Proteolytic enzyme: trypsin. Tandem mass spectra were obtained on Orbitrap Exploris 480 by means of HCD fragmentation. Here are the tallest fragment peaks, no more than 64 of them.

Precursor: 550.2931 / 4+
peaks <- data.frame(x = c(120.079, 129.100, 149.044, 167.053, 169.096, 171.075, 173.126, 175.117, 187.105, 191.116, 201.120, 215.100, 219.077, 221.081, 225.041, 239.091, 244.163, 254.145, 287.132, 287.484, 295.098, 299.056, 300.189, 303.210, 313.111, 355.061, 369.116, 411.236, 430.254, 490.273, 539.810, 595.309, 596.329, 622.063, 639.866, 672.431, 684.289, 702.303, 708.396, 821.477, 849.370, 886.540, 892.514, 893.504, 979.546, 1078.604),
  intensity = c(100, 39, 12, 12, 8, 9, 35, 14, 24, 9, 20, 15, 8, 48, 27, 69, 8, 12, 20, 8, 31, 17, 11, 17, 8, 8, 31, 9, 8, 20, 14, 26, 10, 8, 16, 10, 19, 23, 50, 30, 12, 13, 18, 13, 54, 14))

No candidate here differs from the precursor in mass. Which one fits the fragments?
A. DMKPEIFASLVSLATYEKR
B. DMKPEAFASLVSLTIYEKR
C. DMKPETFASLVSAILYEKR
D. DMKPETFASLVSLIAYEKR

DMKPETFASLVSAILYEKR, candidate C.

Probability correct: 99%
Peak assignments:
* 175.117 = y(1)
* 303.210 = y(2)
* 595.309 = y(4)
* 708.396 = y(5)
* 821.477 = y(6)
* 892.514 = y(7)
* 979.546 = y(8)
* 490.273 = y(8) 2+
* 1078.604 = y(9)
* 539.810 = y(9) 2+
* 639.866 = y(11) 2+
* 702.303 = b(6)
* 849.370 = b(7)
* 684.289 = b(6)-H2O
* 219.077 = a(2)
* 169.096 = int VS-H2O
* 173.126 = int SL-CO
* 187.105 = int VS
* 201.120 = int SL
* 300.189 = int SLV
* 120.079 = Imm-F